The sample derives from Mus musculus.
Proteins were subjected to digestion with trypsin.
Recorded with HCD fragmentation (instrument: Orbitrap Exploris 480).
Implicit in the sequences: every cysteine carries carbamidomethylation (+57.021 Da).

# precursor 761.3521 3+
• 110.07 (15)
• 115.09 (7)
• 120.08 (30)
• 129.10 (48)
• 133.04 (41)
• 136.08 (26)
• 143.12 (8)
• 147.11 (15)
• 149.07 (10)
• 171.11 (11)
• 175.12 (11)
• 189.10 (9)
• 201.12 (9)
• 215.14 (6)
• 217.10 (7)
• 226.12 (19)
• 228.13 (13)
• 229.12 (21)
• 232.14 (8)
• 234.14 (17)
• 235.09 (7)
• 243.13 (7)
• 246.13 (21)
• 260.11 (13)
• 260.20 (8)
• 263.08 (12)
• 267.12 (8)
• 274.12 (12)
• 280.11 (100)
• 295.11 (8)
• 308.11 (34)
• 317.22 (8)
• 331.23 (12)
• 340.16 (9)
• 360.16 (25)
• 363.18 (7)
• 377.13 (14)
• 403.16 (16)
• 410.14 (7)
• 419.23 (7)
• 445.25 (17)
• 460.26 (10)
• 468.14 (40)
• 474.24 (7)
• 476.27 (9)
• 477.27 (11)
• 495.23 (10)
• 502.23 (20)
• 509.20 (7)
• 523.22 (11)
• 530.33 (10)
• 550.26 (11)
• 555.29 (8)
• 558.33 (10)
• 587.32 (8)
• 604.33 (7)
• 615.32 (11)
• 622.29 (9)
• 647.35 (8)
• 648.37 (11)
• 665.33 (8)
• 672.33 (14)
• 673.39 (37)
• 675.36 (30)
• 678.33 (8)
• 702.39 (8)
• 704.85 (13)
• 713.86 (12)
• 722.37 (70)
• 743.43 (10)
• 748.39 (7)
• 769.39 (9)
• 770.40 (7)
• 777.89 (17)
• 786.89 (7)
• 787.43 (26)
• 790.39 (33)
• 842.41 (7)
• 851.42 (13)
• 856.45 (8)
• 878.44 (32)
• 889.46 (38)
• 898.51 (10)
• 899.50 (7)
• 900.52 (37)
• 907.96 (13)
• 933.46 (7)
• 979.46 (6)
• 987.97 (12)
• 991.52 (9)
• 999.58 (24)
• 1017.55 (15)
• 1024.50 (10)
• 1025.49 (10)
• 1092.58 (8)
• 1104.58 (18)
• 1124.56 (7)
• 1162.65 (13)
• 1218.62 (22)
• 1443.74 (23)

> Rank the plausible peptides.
CFCLEEPQNSKVDAQLMGR, probability 0.99

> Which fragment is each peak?
175.12 is y1 +R | 232.14 is y2 +G | 363.18 is y3 +M | 476.27 is y4 +L | 675.36 is y6 +AQ | 790.39 is y7 +D | 889.46 is y8 +V | 1017.55 is y9 +K | 1104.58 is y10 +S | 1218.62 is y11 +N | 1443.74 is y13 +PQ | 722.37 is y13++ | 786.89 is y14++ +E | 851.42 is y15++ +E | 907.96 is y16++ +L | 987.97 is y17++ +C | 308.11 is b2 +CF | 468.14 is b3 +C | 665.33 is y12-NH3++ | 713.86 is y13-NH3++ | 777.89 is y14-H2O++ | 842.41 is y15-H2O++ | 979.46 is y17-NH3++ | 133.04 is a1 | 280.11 is a2 | 215.14 is int(LE-CO) | 226.12 is int(PQ) | 243.13 is int(LE) | 246.13 is int(CL-CO) | 274.12 is int(CL) | 340.16 is int(PQN) | 403.16 is int(CLE) | 555.29 is int(PQNSK) | 120.08 is immonium F
Probable second peptide in the scan: LDMYVLNPVKDSK (2+, m/z 761.40): 147.11 is y1 | 229.12 is b2 | 234.14 is y2 | 360.16 is b3 | 523.22 is b4 | 622.29 is b5 | 673.39 is y6 | 787.43 is y7 | 900.52 is y8 | 999.58 is y9 | 1162.65 is y10